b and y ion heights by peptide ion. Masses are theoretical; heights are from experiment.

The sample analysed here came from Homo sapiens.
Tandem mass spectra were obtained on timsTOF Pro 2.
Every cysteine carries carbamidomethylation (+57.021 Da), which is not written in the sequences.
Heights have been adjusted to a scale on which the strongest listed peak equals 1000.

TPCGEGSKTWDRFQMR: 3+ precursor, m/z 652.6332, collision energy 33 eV
peak 199.108 / 683 b2
peak 359.138 / 797 b3
peak 369.197 / 1000 y5++
peak 416.160 / 480 b4
peak 545.202 / 545 b5
peak 570.274 / 610 y8++
peak 677.838 / 976 y10++
peak 706.349 / 927 y11++
peak 737.388 / 268 y5
peak 770.870 / 585 y12++
peak 799.381 / 878 y13++
peak 879.396 / 521 y14++
peak 891.390 / 708 b15++
peak 918.399 / 927 b9
peak 927.922 / 642 y15++

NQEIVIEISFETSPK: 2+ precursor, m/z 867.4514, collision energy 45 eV
peak 243.109 / 322 b2
peak 244.166 / 444 y2
peak 331.198 / 368 y3
peak 372.151 / 1000 b3
peak 432.245 / 228 y4
peak 485.235 / 404 b4
peak 561.288 / 363 y5
peak 584.304 / 316 b5
peak 697.388 / 433 b6
peak 708.356 / 474 y6
peak 795.388 / 363 y7
peak 826.430 / 444 b7
peak 908.472 / 877 y8
peak 1037.515 / 322 y9
peak 1150.599 / 421 y10
peak 1249.667 / 368 y11
peak 1362.751 / 269 y12
peak 1619.853 / 175 y14

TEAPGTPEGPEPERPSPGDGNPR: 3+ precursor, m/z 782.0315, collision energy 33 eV
peak 302.135 / 1000 b3
peak 399.187 / 754 b4
peak 443.236 / 317 y4
peak 456.209 / 762 b5
peak 557.257 / 373 b6
peak 558.263 / 278 y5
peak 639.813 / 508 y12++
peak 781.371 / 738 y15++
peak 816.879 / 71 b16++
peak 840.373 / 214 b9
peak 894.419 / 460 y17++
peak 896.422 / 659 y9
peak 937.426 / 627 b10
peak 944.943 / 738 y18++
peak 973.454 / 793 y19++
peak 1021.980 / 421 y20++
peak 1057.499 / 397 y21++

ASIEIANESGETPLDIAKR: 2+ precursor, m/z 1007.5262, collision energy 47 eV
peak 401.203 / 656 b4
peak 487.335 / 946 y4
peak 514.287 / 559 b5
peak 585.324 / 624 b6
peak 602.362 / 914 y5
peak 699.367 / 1000 b7
peak 812.499 / 538 y7
peak 828.410 / 495 b8
peak 913.547 / 634 y8
peak 915.442 / 667 b9
peak 1042.589 / 731 y9
peak 1099.611 / 538 y10
peak 1186.643 / 452 y11
peak 1315.685 / 258 y12
peak 1500.765 / 656 y14

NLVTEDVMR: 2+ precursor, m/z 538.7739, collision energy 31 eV
peak 228.134 / 239 b2
peak 327.203 / 104 b3
peak 405.228 / 221 y3
peak 428.250 / 126 b4
peak 520.255 / 219 y4
peak 649.297 / 332 y5
peak 672.320 / 84 b6
peak 750.345 / 1000 y6
peak 849.413 / 546 y7
peak 962.498 / 148 y8

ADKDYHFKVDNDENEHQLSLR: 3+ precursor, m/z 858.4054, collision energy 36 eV
peak 430.193 / 1000 b4
peak 488.319 / 211 y4
peak 498.765 / 359 y8++
peak 563.286 / 431 y9++
peak 616.378 / 340 y5
peak 667.312 / 349 b11++
peak 677.821 / 392 y11++
peak 730.315 / 354 b6
peak 735.334 / 555 y12++
peak 753.437 / 196 y6
peak 784.869 / 411 y13++
peak 789.347 / 641 b13++
peak 848.916 / 364 y14++
peak 877.384 / 120 b7
peak 882.479 / 201 y7
peak 922.450 / 306 y15++
peak 979.419 / 340 b16++
peak 990.980 / 344 y16++
peak 1043.448 / 311 b17++
peak 1099.990 / 254 b18++
peak 1104.547 / 191 b9
peak 1130.025 / 574 y18++
peak 1200.049 / 321 b20++
peak 1219.574 / 100 b10
peak 1354.635 / 254 y11

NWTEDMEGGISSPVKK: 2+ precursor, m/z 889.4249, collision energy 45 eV
peak 301.130 / 1000 b2
peak 374.276 / 539 y3
peak 402.177 / 220 b3
peak 471.329 / 1000 y4
peak 531.220 / 791 b4
peak 558.361 / 912 y5
peak 815.499 / 659 y8
peak 872.520 / 450 y9
peak 906.330 / 494 b7
peak 1001.563 / 714 y10
peak 1020.373 / 231 b9
peak 1132.603 / 648 y11
peak 1247.630 / 483 y12
peak 1376.673 / 363 y13
peak 1477.720 / 374 y14
peak 1631.737 / 308 b15

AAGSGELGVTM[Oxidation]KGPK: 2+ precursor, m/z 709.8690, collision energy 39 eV
peak 429.282 / 1000 y4
peak 576.317 / 494 y5
peak 677.365 / 1000 y6
peak 742.373 / 783 b9
peak 776.433 / 819 y7
peak 833.455 / 699 y8
peak 946.539 / 374 y9
peak 990.456 / 325 b11
peak 1075.582 / 675 y10
peak 1118.551 / 482 b12
peak 1132.603 / 253 y11
peak 1175.573 / 554 b13
peak 1219.635 / 554 y12
peak 1276.657 / 723 y13

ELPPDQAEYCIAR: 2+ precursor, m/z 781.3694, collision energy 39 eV
peak 243.134 / 148 b2
peak 246.156 / 216 y2
peak 340.187 / 122 b3
peak 359.240 / 26 y3
peak 437.239 / 184 b4
peak 519.271 / 125 y4
peak 552.266 / 247 b5
peak 680.325 / 239 b6
peak 682.334 / 291 y5
peak 751.362 / 29 b7
peak 811.377 / 686 y6
peak 880.405 / 29 b8
peak 882.414 / 691 y7
peak 1010.472 / 538 y8
peak 1043.468 / 57 b9
peak 1125.499 / 236 y9
peak 1203.499 / 148 b10
peak 1222.552 / 1000 y10
peak 1316.583 / 62 b11
peak 1319.605 / 338 y11
peak 1387.620 / 120 b12

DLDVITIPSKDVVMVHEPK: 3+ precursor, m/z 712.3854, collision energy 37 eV
peak 229.118 / 372 b2
peak 244.166 / 219 y2
peak 344.145 / 514 b3
peak 443.214 / 508 b4
peak 510.267 / 317 y4
peak 527.273 / 257 y9++
peak 556.298 / 284 b5
peak 634.837 / 563 y11++
peak 657.345 / 421 b6
peak 683.363 / 973 y12++
peak 739.905 / 1000 y13++
peak 740.376 / 394 y6
peak 790.429 / 508 y14++
peak 839.444 / 262 y7
peak 846.971 / 683 y15++
peak 896.505 / 394 y16++
peak 938.513 / 301 y8
peak 954.019 / 459 y17++
peak 954.514 / 546 b9
peak 1053.540 / 268 y9
peak 1365.719 / 164 y12

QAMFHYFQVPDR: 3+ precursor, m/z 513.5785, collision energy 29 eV
peak 290.146 / 219 y2
peak 331.143 / 249 b3
peak 387.199 / 1000 y3
peak 478.212 / 204 b4
peak 486.267 / 362 y4
peak 531.262 / 174 y8++
peak 604.796 / 358 y9++
peak 614.326 / 272 y5
peak 670.316 / 324 y10++
peak 705.835 / 249 y11++
peak 761.394 / 241 y6
peak 778.334 / 336 b6
peak 924.457 / 166 y7
peak 925.403 / 513 b7
peak 1053.461 / 324 b8

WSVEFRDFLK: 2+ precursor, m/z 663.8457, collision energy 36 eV
peak 274.119 / 945 b2
peak 407.265 / 354 y3
peak 522.292 / 582 y4
peak 825.462 / 436 y6
peak 920.426 / 945 b7
peak 954.504 / 1000 y7
peak 1053.573 / 955 y8
peak 1067.495 / 191 b8
peak 1140.605 / 691 y9
peak 1180.579 / 354 b9

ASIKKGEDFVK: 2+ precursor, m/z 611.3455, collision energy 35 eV
peak 246.181 / 687 y2
peak 508.277 / 520 y4
peak 528.350 / 347 b5
peak 694.341 / 1000 y6
peak 714.414 / 207 b7
peak 822.436 / 673 y7
peak 829.441 / 453 b8
peak 950.531 / 160 y8
peak 976.510 / 433 b9
peak 1063.615 / 400 y9
peak 1075.578 / 393 b10